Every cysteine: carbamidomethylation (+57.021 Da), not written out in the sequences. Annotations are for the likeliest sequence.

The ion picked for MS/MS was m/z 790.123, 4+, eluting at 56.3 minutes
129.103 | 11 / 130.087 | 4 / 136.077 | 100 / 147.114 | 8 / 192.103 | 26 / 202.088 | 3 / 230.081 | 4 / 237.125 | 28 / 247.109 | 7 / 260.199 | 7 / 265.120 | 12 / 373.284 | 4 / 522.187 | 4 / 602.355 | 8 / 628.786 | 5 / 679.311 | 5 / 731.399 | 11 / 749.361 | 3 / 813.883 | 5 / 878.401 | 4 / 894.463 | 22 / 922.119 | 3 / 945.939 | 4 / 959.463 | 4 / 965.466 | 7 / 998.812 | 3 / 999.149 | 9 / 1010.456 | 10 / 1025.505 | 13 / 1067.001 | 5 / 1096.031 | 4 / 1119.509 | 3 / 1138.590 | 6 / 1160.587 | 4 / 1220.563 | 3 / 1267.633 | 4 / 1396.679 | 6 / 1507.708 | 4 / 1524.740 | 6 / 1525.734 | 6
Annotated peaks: y1-H2O 129.103, y1-NH3 130.087, immonium Y 136.077, y1 147.114, a2 237.125, b2-H2O 247.109, y2 260.199, b2 265.120, y3 373.284, internal YEND 522.187, y5 602.355, y6 731.399, y26++++ 749.361, y7 894.463, y24+++ 922.119, b17++ 945.939, y26+++ 998.812, y26+++ isotope 999.149, b18++ 1010.456, y8 1025.505, b19++ 1067.001, y18++ 1096.031, y9 1138.590, y10 1267.633, y11 1396.679, y12-NH3 1507.708, y12 1524.740, y12 isotope 1525.734
Possible identities:
* YTEGDTATKGDLMHIQEELMYENDLLK (prob. 0.99)
Share of listed intensity explained: 81% | Cleavages seen: 15 of 26 | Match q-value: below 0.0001 | Residues the ladder does not order: G4-K9, G10-I15, N23-D24

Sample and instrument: Cleavage enzyme: trypsin. Acquisition details: instrument Orbitrap Exploris 480, fragmentation HCD.